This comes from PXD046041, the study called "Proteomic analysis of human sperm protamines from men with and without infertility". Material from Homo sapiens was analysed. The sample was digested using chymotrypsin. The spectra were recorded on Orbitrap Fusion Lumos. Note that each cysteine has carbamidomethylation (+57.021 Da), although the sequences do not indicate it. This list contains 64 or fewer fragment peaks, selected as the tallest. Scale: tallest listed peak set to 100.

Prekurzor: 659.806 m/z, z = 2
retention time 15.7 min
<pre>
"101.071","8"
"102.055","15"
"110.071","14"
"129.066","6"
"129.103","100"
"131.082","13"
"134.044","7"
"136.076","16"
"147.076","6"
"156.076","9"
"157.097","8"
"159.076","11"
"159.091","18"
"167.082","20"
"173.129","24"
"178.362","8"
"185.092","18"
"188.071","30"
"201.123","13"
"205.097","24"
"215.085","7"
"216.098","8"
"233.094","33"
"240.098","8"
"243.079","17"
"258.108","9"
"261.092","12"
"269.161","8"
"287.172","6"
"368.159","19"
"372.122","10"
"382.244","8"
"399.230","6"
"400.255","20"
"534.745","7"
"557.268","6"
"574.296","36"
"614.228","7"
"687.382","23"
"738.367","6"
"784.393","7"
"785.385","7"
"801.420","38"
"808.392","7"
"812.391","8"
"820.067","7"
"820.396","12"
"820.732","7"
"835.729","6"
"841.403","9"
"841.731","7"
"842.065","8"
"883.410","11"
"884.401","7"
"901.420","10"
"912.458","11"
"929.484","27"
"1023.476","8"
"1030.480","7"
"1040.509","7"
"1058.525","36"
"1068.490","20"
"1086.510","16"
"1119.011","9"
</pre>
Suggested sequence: EMEQNLRQGVD
How sure: secure
Modified residues: none
Elemental formula: C52H87N17O21S
Intensity explained: 41%
Backbone bonds with an ion: 8 of 10
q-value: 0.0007
Organism: Homo sapiens
Cleavage: one end was not made by the enzyme
Order not fixed by the main ion series: E1-M2, Q8-G9
Labelled peaks: 101.071: immonium Q | 102.055: a1 | 134.044: y1 | 233.094: a2 | 243.079: b2-H2O | 261.092: b2 | 372.122: b3-H2O | 534.745: b9-H2O^2 | 557.268: y5-NH3 | 574.296: y5 | 614.228: b5-H2O | 687.382: y6 | 784.393: y7-NH3 | 801.420: y7 | 883.410: b7-H2O | 884.401: b7-NH3 | 901.420: b7 | 912.458: y8-NH3 | 929.484: y8 | 1040.509: y9-H2O | 1058.525: y9 | 1068.490: b9-H2O | 1086.510: b9